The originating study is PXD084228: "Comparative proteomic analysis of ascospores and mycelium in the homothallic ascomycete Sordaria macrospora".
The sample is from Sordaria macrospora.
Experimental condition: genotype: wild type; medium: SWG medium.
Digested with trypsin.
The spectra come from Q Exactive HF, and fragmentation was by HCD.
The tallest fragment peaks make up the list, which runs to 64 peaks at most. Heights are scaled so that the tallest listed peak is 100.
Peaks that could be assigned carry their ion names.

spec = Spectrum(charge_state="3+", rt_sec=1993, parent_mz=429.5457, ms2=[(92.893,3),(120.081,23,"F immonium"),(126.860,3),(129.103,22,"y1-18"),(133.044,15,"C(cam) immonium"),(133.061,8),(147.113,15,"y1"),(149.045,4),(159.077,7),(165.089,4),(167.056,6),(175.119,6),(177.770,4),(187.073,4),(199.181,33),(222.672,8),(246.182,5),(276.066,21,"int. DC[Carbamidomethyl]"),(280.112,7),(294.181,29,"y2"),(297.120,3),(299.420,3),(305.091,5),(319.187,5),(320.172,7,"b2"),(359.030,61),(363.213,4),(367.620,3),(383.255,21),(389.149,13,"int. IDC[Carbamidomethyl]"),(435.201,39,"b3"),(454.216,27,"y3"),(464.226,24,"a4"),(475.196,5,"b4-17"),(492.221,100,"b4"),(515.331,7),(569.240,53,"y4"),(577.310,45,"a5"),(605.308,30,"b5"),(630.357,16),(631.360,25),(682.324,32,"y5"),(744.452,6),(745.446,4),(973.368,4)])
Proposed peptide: RYN[Deamidated]GIIDC[Carbamidomethyl]FK (prob. 0.99)
Modifications: deamidation on N3 and carbamidomethylation on C8 | Calculated mass: 1285.6125 Da | Precursor mass error: +2.1 ppm | Share of listed intensity explained: 65% | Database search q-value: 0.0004 | Protein match: ADP/ATP translocase (SMACR_08176, A0A8S8ZKH8) | Precursor neutral mass: 1285.615 Da | Order taken from the database: R1-Y2